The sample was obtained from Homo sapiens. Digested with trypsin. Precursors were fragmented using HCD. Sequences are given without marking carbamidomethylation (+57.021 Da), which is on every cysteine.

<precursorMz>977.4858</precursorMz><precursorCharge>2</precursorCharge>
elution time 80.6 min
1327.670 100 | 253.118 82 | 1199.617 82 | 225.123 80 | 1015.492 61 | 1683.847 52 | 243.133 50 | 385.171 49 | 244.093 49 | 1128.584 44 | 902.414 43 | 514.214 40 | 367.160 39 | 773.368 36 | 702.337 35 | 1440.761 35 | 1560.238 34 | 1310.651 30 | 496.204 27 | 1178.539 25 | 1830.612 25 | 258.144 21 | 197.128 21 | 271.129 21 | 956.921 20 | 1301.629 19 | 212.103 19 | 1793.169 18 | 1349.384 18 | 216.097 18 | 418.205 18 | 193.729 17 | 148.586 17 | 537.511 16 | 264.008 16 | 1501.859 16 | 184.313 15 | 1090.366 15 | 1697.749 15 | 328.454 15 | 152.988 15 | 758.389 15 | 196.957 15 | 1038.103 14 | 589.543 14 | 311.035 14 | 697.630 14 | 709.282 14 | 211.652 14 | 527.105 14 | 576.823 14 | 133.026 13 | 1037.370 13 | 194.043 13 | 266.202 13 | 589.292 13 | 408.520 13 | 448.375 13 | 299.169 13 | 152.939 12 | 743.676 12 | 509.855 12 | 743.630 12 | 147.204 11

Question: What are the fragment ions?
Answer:
y3: 418.205
y5: 702.337
y6: 773.368
y7: 902.414
y8: 1015.492
y9: 1128.584
y10: 1199.617
y11: 1327.670
y12: 1440.761
y14: 1683.847
b2: 271.129
b3: 385.171
b4: 514.214
y11-NH3: 1310.651
b2-H2O: 253.118
b3-H2O: 367.160
b4-H2O: 496.204
a2: 243.133
internal-NE-CO: 216.097
internal-NE: 244.093

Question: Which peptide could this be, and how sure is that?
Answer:
- [Acetyl]-DLNELQALIEAHFENR 99%